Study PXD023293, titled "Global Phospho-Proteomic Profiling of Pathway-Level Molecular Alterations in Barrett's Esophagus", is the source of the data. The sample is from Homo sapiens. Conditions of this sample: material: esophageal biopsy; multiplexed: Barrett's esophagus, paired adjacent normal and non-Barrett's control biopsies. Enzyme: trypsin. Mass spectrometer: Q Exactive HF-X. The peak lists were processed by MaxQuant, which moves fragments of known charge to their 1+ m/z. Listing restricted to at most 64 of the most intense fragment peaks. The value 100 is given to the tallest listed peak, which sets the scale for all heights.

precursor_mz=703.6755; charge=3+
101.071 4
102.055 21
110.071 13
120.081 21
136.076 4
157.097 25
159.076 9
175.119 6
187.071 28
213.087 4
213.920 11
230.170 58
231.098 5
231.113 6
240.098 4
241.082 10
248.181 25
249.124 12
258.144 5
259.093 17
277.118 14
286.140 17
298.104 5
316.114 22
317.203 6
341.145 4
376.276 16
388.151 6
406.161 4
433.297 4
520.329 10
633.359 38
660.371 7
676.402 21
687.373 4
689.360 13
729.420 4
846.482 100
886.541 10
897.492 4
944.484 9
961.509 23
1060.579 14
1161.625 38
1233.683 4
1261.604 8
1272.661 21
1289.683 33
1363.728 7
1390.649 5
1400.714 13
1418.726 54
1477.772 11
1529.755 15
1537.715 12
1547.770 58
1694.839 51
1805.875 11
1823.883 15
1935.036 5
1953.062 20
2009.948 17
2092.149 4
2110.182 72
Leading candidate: VGEEFEEQTVDGRPC(cam)K(tmt), probability 99%
Theoretical neutral mass: 2108.0047 Da
Precursor error: -0.0 ppm
Share of listed intensity explained: 72%
Bonds covered: 13 of 15
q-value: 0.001
Protein's organism: Homo sapiens
Observed mass: 2108.005 Da
Residues whose order the peaks leave open: G12-R13, P14-C15
Peak assignments: 376.276 y1; 633.359 y3; 846.482 y5; 961.509 y6; 1060.579 y7; 1161.625 y8; 1289.683 y9; 1418.726 y10; 1547.770 y11; 1694.839 y12; 1823.883 y13; 2009.948 y15; 157.097 b2; 286.140 b3; 944.484 y6-NH3; 1272.661 y9-NH3; 1400.714 y10-H2O; 1529.755 y11-H2O; 1805.875 y13-H2O; 258.144 a3; 159.076 GE-CO internal; 187.071 GE internal; 231.098 EE-CO internal; 241.082 EE-H2O internal; 249.124 EF-CO internal; 259.093 EE internal; 277.118 EF internal; 298.104 GEE-H2O internal; 316.114 GEE internal; 388.151 EEF-H2O internal; 406.161 EEF internal; 101.071 immonium Q; 102.055 immonium E; 120.081 immonium F; 230.170 intact tag